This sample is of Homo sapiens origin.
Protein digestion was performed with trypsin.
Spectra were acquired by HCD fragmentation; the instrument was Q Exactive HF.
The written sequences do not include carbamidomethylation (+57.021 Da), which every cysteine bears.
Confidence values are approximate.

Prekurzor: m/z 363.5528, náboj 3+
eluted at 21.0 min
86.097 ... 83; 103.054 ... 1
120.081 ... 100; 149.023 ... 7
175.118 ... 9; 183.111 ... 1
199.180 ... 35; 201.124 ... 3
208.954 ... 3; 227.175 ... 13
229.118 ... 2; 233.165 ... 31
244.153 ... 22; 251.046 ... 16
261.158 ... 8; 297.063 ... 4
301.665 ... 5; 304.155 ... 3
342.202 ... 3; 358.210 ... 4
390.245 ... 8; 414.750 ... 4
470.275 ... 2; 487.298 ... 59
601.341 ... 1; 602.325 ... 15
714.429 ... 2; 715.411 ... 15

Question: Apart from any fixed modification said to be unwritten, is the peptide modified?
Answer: Modified: yes (deamidation on N5).

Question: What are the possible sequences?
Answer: FLILN[Deamidated]PSKR
Assignment confidence: very strong

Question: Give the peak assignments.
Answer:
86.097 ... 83 immonium L/I; 103.054 ... 1 n/a
120.081 ... 100 immonium F; 149.023 ... 7 n/a
175.118 ... 9 y1; 183.111 ... 1 n/a
199.180 ... 35 internal LI-CO; 201.124 ... 3 internal LN[Deamidated]-CO
208.954 ... 3 n/a; 227.175 ... 13 internal LI
229.118 ... 2 internal LN[Deamidated]; 233.165 ... 31 a2
244.153 ... 22 y4++; 251.046 ... 16 n/a
261.158 ... 8 b2; 297.063 ... 4 n/a
301.665 ... 5 y5++; 304.155 ... 3 n/a
342.202 ... 3 internal ILN[Deamidated]; 358.210 ... 4 y6++
390.245 ... 8 y3; 414.750 ... 4 y7++
470.275 ... 2 y4-NH3; 487.298 ... 59 y4
601.341 ... 1 n/a; 602.325 ... 15 y5
714.429 ... 2 n/a; 715.411 ... 15 y6

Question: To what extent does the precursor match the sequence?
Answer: Calculated m/z: 363.5536; error: -2.2 ppm.